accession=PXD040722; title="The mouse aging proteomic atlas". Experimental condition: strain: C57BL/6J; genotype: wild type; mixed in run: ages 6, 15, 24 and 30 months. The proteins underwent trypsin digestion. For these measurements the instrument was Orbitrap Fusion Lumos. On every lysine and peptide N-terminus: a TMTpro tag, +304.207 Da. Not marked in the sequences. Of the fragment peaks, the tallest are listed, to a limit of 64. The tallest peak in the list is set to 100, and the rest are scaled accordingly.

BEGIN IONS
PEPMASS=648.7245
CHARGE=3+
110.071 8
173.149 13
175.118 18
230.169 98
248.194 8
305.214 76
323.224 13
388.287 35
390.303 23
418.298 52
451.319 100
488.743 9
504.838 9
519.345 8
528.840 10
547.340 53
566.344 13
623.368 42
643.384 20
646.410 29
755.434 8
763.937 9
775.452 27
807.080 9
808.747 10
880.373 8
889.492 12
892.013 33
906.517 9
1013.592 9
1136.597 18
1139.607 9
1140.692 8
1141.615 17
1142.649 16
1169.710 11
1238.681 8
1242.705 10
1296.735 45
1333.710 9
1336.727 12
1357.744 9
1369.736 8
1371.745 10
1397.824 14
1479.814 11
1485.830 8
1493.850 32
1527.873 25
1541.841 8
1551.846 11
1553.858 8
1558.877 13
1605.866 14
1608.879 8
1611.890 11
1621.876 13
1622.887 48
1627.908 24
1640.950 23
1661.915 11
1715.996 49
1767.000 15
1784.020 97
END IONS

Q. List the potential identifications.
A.
1. LEVENKGDK | confident, 99%

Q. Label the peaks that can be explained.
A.
intact tag 305.21
a1 390.30
b1 418.30
y1 451.32
a2 519.35
b2 547.34
y2 566.34
y3 623.37
b3 646.41
y8²⁺ 763.94
b4 775.45
b5 889.49
y5 1169.71
y7 1397.82
b8 1493.85

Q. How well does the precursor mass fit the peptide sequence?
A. m/z calculated: 648.7243. Resulting error: +0.4 ppm.

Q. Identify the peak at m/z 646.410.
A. The signal at m/z 646.410 is annotated b3: the first 3 residues (LEV), charge 1+.

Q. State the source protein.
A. Myomesin-1 (Myom1, Q62234), residues 1166 to 1174.